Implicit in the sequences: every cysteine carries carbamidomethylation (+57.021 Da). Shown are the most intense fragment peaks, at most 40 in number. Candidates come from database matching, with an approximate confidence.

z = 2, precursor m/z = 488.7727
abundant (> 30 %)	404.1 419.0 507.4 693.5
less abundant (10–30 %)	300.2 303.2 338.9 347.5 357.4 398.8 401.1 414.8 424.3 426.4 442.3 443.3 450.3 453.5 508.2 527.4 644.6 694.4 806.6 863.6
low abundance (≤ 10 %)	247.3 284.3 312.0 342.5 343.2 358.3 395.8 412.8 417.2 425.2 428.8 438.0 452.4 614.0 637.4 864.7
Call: IGLWGFGAR
Estimated confidence: very strong, 99%
Formula: C47H69N13O10
Mass error: +1.9 ppm
Explained intensity: 48%
Cleavages seen: 6 of 8
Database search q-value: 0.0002
Precursor neutral mass: 975.531 Da
Peak identities:
- b3, 284.3
- y3, 303.2
- y6²⁺, 347.5
- y7²⁺, 404.1
- y4, 450.3
- b4-H2O, 452.4
- y5, 507.4
- y5 M+1, 508.2
- b5, 527.4
- y6, 693.5
- y6 M+1, 694.4
- y7, 806.6
- y8, 863.6

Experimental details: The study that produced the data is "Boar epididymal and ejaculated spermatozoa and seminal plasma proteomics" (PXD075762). The sample was prepared from Sus scrofa domesticus. Cleaved with trypsin. Which instrument and fragmentation? LTQ Orbitrap Velos and CID. Expect fragment mass errors of up to 0.5 m/z.